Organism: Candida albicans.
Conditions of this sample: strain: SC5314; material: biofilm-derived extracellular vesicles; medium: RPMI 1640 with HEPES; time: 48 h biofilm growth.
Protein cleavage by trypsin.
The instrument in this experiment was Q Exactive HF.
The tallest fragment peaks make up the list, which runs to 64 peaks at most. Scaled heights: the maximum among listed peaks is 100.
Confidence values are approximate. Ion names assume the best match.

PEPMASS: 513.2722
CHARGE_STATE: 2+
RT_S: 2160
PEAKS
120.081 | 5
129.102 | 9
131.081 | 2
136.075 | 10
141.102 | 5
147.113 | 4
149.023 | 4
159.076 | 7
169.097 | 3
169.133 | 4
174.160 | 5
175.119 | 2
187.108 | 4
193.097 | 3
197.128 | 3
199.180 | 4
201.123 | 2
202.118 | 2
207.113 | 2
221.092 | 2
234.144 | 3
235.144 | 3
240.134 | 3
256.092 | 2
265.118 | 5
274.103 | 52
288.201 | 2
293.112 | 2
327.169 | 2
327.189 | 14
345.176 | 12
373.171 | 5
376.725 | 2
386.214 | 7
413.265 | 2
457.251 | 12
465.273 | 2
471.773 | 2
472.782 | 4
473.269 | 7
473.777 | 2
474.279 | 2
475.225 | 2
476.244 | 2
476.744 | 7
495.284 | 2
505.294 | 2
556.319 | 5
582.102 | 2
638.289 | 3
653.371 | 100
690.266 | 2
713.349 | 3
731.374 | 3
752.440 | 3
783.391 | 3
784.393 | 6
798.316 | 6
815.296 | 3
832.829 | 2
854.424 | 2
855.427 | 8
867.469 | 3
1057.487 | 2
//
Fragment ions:
175.119	y1 +R
386.214	y4 +GPG
457.251	y5 +A
556.319	y6 +V
653.371	y7 +P
327.189	y7(2+)
752.440	y8 +V
376.725	y8(2+)
867.469	y9 +D
159.076	b2 +TG
274.103	b3 +D
373.171	b4 +V
256.092	b3-18
131.081	a2
345.176	a4
169.133	VP-28 internal
197.128	VP internal
Candidates, best first: {"TGDVPVAGPGR": "secure, 99%"}
Monoisotopic mass: 1024.5302 Da
Precursor mass error: -0.3 ppm
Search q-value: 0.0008
Stretches of unproven order: T1-G2, G8-G10